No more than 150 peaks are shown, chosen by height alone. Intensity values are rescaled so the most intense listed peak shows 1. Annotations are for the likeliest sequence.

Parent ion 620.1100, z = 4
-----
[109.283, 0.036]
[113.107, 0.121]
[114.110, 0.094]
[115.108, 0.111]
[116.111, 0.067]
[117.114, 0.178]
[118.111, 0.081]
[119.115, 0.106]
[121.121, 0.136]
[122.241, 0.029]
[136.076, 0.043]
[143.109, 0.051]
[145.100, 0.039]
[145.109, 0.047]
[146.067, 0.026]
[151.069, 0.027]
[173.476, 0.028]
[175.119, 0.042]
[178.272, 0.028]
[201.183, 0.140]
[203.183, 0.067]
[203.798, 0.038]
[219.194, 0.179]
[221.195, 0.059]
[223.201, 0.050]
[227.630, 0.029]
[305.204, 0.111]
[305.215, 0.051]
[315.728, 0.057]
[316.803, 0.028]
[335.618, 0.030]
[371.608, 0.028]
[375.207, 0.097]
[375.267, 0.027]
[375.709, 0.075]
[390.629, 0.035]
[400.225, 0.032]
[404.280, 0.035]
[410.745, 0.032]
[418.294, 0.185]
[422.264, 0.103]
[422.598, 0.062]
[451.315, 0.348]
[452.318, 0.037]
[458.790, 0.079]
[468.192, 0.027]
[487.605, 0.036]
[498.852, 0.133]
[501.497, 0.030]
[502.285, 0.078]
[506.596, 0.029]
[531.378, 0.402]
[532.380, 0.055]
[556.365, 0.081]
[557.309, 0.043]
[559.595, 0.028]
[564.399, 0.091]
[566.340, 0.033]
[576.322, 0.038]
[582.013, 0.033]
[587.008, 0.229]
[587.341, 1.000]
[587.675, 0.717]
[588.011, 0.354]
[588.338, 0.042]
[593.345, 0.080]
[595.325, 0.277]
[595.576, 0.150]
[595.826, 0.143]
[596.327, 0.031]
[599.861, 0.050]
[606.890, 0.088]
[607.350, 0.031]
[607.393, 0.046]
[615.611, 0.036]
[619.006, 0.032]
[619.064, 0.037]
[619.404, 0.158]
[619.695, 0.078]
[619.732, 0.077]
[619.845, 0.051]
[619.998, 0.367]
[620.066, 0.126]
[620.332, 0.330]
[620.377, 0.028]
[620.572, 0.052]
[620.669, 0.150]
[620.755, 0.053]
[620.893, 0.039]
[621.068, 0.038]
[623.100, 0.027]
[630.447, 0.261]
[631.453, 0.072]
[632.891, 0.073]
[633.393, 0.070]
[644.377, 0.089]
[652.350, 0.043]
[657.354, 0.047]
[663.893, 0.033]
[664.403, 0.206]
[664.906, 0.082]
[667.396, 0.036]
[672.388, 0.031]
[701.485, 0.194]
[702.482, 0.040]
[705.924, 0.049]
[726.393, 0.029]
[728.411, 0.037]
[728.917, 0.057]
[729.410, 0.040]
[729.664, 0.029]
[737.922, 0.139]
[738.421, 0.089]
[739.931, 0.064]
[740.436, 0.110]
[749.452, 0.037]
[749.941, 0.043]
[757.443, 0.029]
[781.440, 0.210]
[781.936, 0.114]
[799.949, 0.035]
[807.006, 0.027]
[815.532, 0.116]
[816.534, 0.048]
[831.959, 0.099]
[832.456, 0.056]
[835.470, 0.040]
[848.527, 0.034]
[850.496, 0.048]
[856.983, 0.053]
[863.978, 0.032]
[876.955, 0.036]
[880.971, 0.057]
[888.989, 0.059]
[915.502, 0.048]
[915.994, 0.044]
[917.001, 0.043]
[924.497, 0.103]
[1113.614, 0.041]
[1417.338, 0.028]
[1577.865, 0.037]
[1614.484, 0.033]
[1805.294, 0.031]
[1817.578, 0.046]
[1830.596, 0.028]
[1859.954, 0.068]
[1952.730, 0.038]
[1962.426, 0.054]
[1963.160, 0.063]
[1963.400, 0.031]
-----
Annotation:
451.315 → y1+
564.399 → y2+
498.852 → y3++
556.365 → y4++
606.890 → y5++
664.403 → y6++
737.922 → y7++
781.440 → y8++
831.959 → y9++
888.989 → y10++
924.497 → y11++
418.294 → b1+
531.378 → b2+
630.447 → b3+
701.485 → b4+
815.532 → b5+
705.924 → y7-CH4SO++
728.917 → y7-H2O++
856.983 → y10-CH4SO++
915.502 → y11-H2O++
615.611 → parent-H2O++++
305.215 → whole tag
113.107 → reporter ion
114.110 → reporter ion
115.108 → reporter ion
116.111 → reporter ion
117.114 → reporter ion
118.111 → reporter ion
119.115 → reporter ion
121.121 → reporter ion
452.318 → y1+ iso1
532.380 → b2+ iso1
607.393 → y5++ iso1
631.453 → b3+ iso1
664.906 → y6++ iso1
702.482 → b4+ iso1
729.410 → y7-H2O++ iso1
738.421 → y7++ iso1
781.936 → y8++ iso1
816.534 → b5+ iso1
832.456 → y9++ iso1
915.994 → y11-H2O++ iso1
Likeliest peptide: (+304.21)-ILVANTSM(+15.99)DTDK(+304.21)IK(+304.21) [99%]
Monoisotopic mass: 2476.4339 Da
Neutral mass: 2476.411 Da
Order not fixed by the main ion series: none

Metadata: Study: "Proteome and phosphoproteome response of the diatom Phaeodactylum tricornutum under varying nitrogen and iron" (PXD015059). Source organism: Phaeodactylum tricornutum. Experimental condition: material: cells; fraction: fraction 3. The mass spectrometer used for acquisition was LTQ Orbitrap Velos.